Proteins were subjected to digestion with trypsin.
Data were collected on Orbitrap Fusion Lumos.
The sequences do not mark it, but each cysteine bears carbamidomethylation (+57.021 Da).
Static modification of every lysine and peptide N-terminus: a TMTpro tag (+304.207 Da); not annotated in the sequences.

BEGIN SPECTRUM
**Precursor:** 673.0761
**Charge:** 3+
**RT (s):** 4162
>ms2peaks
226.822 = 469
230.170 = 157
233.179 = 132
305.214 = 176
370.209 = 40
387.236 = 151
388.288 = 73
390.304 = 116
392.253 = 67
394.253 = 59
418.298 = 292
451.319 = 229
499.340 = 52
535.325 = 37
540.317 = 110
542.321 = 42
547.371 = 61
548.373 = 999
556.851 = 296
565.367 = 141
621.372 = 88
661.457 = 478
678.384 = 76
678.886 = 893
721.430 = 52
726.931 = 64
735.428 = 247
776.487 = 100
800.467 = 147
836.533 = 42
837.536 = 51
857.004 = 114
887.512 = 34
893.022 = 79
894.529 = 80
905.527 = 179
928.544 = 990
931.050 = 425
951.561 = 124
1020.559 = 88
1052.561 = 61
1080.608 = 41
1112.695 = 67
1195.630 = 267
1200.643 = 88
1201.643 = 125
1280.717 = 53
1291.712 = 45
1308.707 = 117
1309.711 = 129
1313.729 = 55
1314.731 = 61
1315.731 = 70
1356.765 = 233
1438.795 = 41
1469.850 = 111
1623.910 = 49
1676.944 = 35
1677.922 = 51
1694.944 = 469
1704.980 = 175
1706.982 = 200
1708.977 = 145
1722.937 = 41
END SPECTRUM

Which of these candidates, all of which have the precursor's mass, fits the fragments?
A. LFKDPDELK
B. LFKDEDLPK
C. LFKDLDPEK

B, namely LFKDEDLPK. Ion types: b and y; matched: 10 for A, 18 for B and 10 for C.

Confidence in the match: 99%
Fragment annotation:
305.21,intact tag
390.30,a1
418.30,b1
451.32,y1
499.34,b3++
548.37,y2
556.85,b4++
565.37,b2
621.37,b5++
661.46,y3
678.89,b6++
726.93,y7++
735.43,b7++
776.49,y4
800.47,y8++
887.51,y5-H2O
905.53,y5
1020.56,y6
1112.70,b4
1356.77,b6
1469.85,b7